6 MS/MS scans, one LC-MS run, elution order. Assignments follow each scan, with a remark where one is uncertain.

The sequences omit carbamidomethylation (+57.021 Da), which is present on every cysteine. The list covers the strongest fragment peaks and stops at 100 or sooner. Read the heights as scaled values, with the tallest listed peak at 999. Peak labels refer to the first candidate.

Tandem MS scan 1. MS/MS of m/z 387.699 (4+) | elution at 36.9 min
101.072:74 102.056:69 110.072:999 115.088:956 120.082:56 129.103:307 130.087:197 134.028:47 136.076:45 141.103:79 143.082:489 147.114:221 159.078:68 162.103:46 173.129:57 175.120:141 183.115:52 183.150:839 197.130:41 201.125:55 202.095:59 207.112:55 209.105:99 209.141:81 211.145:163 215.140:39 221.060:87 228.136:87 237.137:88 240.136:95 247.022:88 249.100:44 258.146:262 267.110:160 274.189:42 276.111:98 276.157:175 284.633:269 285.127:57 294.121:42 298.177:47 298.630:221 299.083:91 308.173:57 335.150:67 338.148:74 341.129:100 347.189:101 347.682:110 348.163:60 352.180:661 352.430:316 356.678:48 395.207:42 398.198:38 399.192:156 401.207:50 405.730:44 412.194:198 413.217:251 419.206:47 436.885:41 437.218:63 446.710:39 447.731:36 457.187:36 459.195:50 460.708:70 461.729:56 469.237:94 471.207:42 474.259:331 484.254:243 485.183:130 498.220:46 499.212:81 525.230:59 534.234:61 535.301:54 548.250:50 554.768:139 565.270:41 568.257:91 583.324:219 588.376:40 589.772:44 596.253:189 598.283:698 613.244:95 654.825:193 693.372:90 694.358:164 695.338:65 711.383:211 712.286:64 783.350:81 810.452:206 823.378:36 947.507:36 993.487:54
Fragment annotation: {"147.114": "y1 +K", "276.157": "y2 +E", "413.217": "y3 +H", "207.112": "y3(2+)", "484.254": "y4 +A", "583.324": "y5 +V", "711.383": "y6 +Q", "810.452": "y7 +V", "405.730": "y7(2+)", "947.507": "y8 +H", "474.259": "y8(2+)", "143.082": "b2 +AA", "240.136": "b3 +P", "129.103": "y1-H2O", "130.087": "y1-NH3", "258.146": "y2-H2O", "395.207": "y3-H2O", "693.372": "y6-H2O", "694.358": "y6-NH3", "347.189": "y6-H2O(2+)", "347.682": "y6-NH3(2+)", "115.088": "a2", "298.177": "internal PIS", "308.173": "internal VAH", "338.148": "internal AHE", "437.218": "internal VAHE", "498.220": "internal ISCH", "525.230": "internal CHVQ", "101.072": "Q immonium", "102.056": "E immonium", "110.072": "H immonium"}
Best candidate: AAPISCHVQVAHEK isolated at M+1 [45%]; or AAPISCHVQ[Deamidated]VAHEK [40%]
Source protein: Glucokinase regulatory protein (GCKR, Q14397)

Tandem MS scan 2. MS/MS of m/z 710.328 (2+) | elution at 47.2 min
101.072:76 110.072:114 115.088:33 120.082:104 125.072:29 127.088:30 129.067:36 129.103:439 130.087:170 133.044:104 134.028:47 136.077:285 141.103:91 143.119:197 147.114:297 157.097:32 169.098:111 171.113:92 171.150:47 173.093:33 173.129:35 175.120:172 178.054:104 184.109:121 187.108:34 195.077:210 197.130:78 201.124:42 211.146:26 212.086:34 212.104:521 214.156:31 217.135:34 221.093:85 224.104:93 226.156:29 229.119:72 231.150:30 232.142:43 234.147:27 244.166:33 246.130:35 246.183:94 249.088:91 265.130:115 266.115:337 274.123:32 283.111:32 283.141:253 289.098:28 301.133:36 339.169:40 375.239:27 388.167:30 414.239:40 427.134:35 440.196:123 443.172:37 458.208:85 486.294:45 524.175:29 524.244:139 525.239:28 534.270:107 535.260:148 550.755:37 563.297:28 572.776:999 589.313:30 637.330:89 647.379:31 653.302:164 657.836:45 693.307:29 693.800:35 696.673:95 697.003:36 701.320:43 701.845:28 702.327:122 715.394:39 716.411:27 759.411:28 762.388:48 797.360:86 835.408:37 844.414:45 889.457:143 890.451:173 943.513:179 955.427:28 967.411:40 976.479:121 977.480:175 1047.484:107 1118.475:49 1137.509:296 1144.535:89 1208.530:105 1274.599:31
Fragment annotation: {"147.114": "y1 +K", "246.183": "y2 +V", "535.260": "y4 +CQ[Deamidated]", "762.388": "y6 +NI", "890.451": "y8 +GA", "977.480": "y9 +S", "1137.509": "y10 +C", "1208.530": "y11 +A", "653.302": "y12(2+) +P", "212.104": "b2 +NP", "283.141": "b3 +A", "443.172": "b4 +C", "129.103": "y1-H2O", "130.087": "y1-NH3", "195.077": "b2-NH3", "265.130": "b3-H2O", "266.115": "b3-NH3", "184.109": "a2", "701.320": "prec-H2O(2+)", "388.167": "internal NIC", "133.044": "C(cam) immonium"}
Best candidate: NPACSGANICQ[Deamidated]VK [80%]; or NPACSGAN[Deamidated]ICQVK [20%]
Source protein: Cation-independent mannose-6-phosphate receptor (IGF2R, P11717)

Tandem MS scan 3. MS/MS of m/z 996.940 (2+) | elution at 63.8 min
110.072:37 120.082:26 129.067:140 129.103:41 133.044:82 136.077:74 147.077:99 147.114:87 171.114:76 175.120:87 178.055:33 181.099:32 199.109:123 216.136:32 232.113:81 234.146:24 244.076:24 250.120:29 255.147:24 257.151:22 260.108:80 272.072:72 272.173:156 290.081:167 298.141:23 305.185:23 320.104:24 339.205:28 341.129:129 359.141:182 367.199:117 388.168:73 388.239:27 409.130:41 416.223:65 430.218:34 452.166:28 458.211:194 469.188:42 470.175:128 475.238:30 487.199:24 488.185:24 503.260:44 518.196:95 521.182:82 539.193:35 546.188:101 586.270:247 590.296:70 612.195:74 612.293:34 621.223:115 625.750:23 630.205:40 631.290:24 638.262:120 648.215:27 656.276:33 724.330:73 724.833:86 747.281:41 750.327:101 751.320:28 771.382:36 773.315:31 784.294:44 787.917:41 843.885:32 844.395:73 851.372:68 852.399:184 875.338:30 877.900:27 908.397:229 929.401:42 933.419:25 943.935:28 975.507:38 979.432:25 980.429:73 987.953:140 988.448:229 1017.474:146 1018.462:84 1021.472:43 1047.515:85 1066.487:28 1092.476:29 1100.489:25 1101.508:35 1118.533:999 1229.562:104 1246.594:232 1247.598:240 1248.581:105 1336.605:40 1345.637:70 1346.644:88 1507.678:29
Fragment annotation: {"175.120": "y1 +R", "272.173": "y2 +P", "416.223": "y4 +GS", "503.260": "y5 +S", "590.296": "y6 +S", "750.327": "y7 +C", "851.372": "y8 +T", "908.397": "y9 +G", "1021.472": "y10 +L", "1118.533": "y11 +P", "1246.594": "y12 +Q", "852.399": "y16(2+)", "290.081": "b2 +Q[Deamidated]C", "488.185": "b4 +PT", "648.215": "b5 +C", "747.281": "b6 +V", "875.338": "b7 +Q", "255.147": "y2-NH3", "1101.508": "y11-NH3", "1229.562": "y12-NH3", "843.885": "y16-NH3(2+)", "272.072": "b2-H2O", "470.175": "b4-H2O", "630.205": "b5-H2O", "359.141": "a3", "339.205": "internal QPL", "388.168": "internal CVQ", "458.211": "internal PTCV", "586.270": "internal PTCVQ", "133.044": "C(cam) immonium", "1247.598": "y12 13C"}
Best candidate: Q[Deamidated]CPTCVQPLGTCSSGSPR [99%]
Source protein: CD177 antigen (CD177, Q8N6Q3) | Residues the ladder does not order: Q1-C2, P3-T4, G15-S16

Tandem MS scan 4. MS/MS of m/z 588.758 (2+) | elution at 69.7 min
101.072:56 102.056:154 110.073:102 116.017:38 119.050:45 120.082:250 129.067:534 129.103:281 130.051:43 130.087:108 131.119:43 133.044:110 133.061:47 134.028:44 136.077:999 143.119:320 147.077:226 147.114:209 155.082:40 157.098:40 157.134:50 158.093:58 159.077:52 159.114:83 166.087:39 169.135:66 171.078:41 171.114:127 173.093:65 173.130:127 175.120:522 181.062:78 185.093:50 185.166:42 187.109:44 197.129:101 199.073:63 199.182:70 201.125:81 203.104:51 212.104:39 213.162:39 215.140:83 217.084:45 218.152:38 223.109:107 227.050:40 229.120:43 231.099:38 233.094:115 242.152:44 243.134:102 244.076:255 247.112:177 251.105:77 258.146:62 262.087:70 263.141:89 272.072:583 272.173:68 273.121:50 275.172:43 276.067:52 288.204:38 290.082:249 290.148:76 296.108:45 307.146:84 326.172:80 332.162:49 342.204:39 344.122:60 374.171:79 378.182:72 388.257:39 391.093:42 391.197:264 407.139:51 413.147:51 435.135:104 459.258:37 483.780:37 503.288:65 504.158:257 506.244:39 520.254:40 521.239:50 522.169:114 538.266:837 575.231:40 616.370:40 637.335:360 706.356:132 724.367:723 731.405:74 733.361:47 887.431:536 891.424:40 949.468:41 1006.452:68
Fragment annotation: {"175.120": "y1 +R", "290.148": "y2 +N[Deamidated]", "391.197": "y3 +T", "538.266": "y4 +F", "637.335": "y5 +V", "724.367": "y6 +S", "887.431": "y7 +Y", "290.082": "b2 +EC", "158.093": "y1-NH3", "273.121": "y2-NH3", "374.171": "y3-NH3", "520.254": "y4-H2O", "521.239": "y4-NH3", "706.356": "y6-H2O", "272.072": "b2-H2O", "435.135": "b3-H2O", "522.169": "b4-H2O", "102.056": "a1", "262.087": "a2", "159.114": "internal SV-CO", "187.109": "internal SV", "199.073": "internal TN[Deamidated]-H2O", "217.084": "internal TN[Deamidated]", "223.109": "internal YS-CO", "233.094": "internal YS-H2O", "251.105": "internal YS", "120.082": "F immonium", "133.044": "C(cam) immonium", "136.077": "Y immonium"}
Best candidate: ECYSVFTN[Deamidated]R [99%]
Residues the ladder does not order: E1-C2

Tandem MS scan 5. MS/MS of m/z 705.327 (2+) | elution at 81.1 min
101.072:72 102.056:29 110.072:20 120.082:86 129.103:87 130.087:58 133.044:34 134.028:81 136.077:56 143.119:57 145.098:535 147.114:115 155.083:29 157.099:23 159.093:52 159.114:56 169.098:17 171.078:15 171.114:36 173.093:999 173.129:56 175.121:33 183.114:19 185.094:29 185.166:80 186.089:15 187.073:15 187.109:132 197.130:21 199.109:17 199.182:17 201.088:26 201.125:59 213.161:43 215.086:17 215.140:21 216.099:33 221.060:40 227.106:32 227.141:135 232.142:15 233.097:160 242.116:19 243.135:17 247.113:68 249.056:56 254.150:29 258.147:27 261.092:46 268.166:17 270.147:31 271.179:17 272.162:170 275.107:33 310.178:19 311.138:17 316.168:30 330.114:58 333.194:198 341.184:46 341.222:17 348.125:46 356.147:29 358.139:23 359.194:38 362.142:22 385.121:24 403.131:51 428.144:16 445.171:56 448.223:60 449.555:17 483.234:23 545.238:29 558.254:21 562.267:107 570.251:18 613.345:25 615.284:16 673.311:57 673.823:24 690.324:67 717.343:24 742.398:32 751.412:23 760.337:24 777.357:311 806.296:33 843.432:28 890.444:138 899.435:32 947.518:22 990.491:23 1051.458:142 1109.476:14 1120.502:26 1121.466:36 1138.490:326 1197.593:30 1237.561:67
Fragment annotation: {"147.114": "y1 +K", "333.194": "y2 +W", "448.223": "y3 +D", "562.267": "y4 +N", "1051.458": "y8", "1138.490": "y9 +S", "1237.561": "y10 +V", "173.093": "b2 +TA", "272.162": "b3 +V", "359.194": "b4 +S", "129.103": "y1-H2O", "130.087": "y1-NH3", "316.168": "y2-NH3", "545.238": "y4-NH3", "760.337": "y6-H2O", "1121.466": "y9-NH3", "155.083": "b2-H2O", "254.150": "b3-H2O", "341.184": "b4-H2O", "145.098": "a2", "143.119": "internal AV-CO", "159.114": "internal VS-CO", "169.098": "internal VS-H2O", "171.114": "internal AV", "173.129": "internal LS-CO", "183.114": "internal LS-H2O", "187.109": "internal VS", "201.125": "internal LS", "258.147": "internal AVS", "133.044": "C(cam) immonium", "159.093": "W immonium"}
Best candidate: TAVSCLSQ[Deamidated]NDWK [95%]
Source protein: DCN1-like protein 1 (DCUN1D1, Q96GG9) | Residues the ladder does not order: T1-A2, C5-Q8

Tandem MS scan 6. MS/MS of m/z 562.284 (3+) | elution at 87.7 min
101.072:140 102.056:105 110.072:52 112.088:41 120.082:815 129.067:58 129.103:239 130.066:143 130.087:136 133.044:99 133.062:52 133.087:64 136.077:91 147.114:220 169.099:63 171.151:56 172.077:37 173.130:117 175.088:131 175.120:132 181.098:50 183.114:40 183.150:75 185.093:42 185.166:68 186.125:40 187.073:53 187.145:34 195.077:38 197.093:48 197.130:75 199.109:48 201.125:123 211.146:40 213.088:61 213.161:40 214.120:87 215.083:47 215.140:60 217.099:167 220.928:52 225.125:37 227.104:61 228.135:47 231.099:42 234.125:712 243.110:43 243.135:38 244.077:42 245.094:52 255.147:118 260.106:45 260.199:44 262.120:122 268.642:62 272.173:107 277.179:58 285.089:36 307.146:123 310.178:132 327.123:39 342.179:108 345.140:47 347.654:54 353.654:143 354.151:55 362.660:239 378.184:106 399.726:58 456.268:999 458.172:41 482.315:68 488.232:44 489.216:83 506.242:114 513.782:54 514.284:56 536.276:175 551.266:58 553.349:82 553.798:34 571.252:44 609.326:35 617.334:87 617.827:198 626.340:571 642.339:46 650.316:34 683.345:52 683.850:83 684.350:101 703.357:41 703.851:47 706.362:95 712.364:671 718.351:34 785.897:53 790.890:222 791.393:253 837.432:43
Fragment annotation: {"175.120": "y1 +R", "272.173": "y2 +P", "482.315": "y4 +PI", "642.339": "y5 +C", "399.726": "y6(2+) +R", "456.268": "y7(2+) +I", "513.782": "y8(2+) +D", "626.340": "y10(2+) +QP", "683.850": "y11(2+) +D", "712.364": "y12(2+) +G", "785.897": "y13(2+) +F", "262.120": "b2 +NF", "255.147": "y2-NH3", "553.798": "y9-NH3(2+)", "617.334": "y10-H2O(2+)", "617.827": "y10-NH3(2+)", "703.357": "y12-H2O(2+)", "703.851": "y12-NH3(2+)", "245.094": "b2-NH3", "234.125": "a2", "183.150": "internal PI-CO", "185.093": "internal PD-CO", "211.146": "internal PI", "213.088": "internal PD", "101.072": "Q immonium", "112.088": "R-NH3 immonium", "120.082": "F immonium", "133.044": "C(cam) immonium", "514.284": "y8(2+) 13C", "684.350": "y11(2+) 13C"}
Best candidate: NFGDQPDIRCPIPR [99%]
Source protein: Splicing factor 3B subunit 3 (SF3B3, Q15393) | Residues the ladder does not order: Q5-P6, P11-I12

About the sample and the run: The sample was obtained from Homo sapiens. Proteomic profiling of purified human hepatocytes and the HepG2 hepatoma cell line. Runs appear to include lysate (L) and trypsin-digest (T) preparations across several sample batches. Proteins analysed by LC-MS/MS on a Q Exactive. Sample details: method: Q Exactive, LC-MS/MS. Digestion was done with trypsin. Spectra were acquired by HCD fragmentation.